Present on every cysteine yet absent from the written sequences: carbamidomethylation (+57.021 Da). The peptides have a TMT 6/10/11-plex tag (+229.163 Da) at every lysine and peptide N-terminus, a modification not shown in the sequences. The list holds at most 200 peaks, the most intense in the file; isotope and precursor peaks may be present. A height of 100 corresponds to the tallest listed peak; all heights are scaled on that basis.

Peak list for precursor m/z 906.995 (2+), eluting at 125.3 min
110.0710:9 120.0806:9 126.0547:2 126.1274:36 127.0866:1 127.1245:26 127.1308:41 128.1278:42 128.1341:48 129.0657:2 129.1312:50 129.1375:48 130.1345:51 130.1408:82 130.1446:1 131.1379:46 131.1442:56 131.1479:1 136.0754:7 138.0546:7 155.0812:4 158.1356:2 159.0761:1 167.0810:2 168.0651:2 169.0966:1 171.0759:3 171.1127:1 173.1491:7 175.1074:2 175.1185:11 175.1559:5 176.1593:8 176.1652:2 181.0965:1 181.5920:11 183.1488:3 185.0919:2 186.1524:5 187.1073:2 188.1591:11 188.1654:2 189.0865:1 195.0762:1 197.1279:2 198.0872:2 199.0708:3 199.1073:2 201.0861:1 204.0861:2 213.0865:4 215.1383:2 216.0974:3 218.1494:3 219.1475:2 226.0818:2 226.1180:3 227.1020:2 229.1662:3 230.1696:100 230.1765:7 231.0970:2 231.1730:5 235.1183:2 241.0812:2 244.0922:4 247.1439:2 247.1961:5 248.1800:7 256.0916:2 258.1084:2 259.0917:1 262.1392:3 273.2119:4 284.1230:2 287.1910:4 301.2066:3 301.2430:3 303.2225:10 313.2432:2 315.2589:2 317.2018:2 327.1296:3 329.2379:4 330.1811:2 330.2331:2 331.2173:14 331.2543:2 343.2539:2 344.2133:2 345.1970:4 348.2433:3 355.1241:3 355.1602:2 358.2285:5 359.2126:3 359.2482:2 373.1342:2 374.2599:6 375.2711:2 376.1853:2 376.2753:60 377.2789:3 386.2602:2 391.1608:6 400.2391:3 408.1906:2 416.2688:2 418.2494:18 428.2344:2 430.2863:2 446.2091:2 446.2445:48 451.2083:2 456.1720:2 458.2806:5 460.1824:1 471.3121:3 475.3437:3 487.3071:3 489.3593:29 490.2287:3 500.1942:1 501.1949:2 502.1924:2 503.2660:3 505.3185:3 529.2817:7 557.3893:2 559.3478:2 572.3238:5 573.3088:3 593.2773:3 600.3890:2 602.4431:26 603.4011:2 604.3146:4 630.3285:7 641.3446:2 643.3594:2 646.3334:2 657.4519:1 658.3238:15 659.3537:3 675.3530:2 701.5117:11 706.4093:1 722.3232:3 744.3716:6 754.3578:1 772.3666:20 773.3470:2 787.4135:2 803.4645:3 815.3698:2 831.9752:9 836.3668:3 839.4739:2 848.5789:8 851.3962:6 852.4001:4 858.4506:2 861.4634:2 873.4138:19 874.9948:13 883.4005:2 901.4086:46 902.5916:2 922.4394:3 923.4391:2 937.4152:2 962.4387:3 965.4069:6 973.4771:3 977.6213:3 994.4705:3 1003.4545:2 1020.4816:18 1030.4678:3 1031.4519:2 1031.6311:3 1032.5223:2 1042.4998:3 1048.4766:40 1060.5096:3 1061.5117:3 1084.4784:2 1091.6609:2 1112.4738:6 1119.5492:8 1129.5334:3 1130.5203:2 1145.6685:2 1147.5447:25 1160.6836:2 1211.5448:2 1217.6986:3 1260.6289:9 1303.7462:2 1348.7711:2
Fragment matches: y(1) +K = 376.2753; y(2) +I = 489.3593; y(3) +I = 602.4431; y(4) +V = 701.5117; y(5) +F = 848.5789; y(6) +E = 977.6213; y(7) +N = 1091.6609; b(1) +T = 331.2173; b(2) +D = 446.2445; b(3) +M(ox) = 593.2773; b(4) +E = 722.3232; b(5) +N = 836.3668; b(6) +E = 965.4069; b(7) +F = 1112.4738; b(8) +V = 1211.5448; y(1)-17 = 359.2482; y(9)-64 = 1303.7462; b(2)-18 = 428.2344; b(3)-64 = 529.2817; b(4)-64 = 658.3238; b(5)-64 = 772.3666; b(6)-64 = 901.4086; b(7)-64 = 1048.4766; b(8)-64 = 1147.5447; b(9)-64 = 1260.6289; a(1) = 303.2225; a(2) = 418.2494; a(6) = 937.4152; a(7) = 1084.4784; prec-64(2+) = 874.9948; int ENE-18 = 355.1241; int ENE = 373.1342; int EFV = 376.1853; int NEF = 391.1608; int NEFV = 490.2287; imm. F = 120.0806; intact tag = 230.1696; tag reporter = 126.1274; tag reporter = 127.1245; tag reporter = 127.1308; tag reporter = 128.1278; tag reporter = 128.1341; tag reporter = 129.1312; tag reporter = 129.1375; tag reporter = 130.1345; tag reporter = 130.1408; tag reporter = 130.1446; tag reporter = 131.1379; tag reporter = 131.1442; tag reporter = 131.1479; intact tag+i = 231.1730; y(1)+i = 377.2789
Candidate sequences:
1) TDM(ox)ENEFVIIK (0.99)
Molecular formula: C75[13C]8H135N15[15N]2O25S
Share of listed intensity explained: 70%
Backbone bonds with an ion: 10 of 10
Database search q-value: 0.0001
Measured neutral mass: 1811.975 Da
Order not fixed by the main ion series: none

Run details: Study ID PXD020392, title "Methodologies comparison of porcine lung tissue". Taxonomy: Sus scrofa domesticus. Sample conditions: material: lung tissue; tmt mix: control and hydrogen sulfide inhalation lung samples; fraction: fraction 4. The peptides result from digestion with trypsin. Mass spectrometer: Orbitrap Fusion Lumos. Fragmentation method: HCD.